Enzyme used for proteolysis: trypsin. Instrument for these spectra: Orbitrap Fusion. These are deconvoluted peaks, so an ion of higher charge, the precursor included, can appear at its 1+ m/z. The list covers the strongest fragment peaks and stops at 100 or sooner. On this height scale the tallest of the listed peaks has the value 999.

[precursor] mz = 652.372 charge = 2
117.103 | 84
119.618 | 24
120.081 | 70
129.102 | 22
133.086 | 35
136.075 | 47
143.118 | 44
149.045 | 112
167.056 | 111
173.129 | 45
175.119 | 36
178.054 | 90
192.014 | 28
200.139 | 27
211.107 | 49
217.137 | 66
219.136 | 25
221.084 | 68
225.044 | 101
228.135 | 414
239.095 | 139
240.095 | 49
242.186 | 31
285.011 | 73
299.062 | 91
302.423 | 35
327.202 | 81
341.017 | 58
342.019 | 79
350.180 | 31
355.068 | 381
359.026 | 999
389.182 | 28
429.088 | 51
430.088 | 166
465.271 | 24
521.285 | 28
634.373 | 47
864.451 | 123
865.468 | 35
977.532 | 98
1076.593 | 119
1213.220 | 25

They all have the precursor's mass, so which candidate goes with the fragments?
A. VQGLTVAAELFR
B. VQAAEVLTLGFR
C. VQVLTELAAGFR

C = VQVLTELAAGFR. Matched b and y ions: 3 for A, 3 for B and 8 for C.

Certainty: near certain
Peak labels:
| m/z | ion |
|---|---|
| 228.135 | b2 |
| 864.451 | y8 |
| 1076.593 | y10 |
| 977.532 | y9 |
| 327.202 | b3 |
| 120.081 | Imm-F |
| 211.107 | b2-NH3 |
| 634.373 | y6 |
| 175.119 | y1 |
| 521.285 | y5 |
| 200.139 | a2 |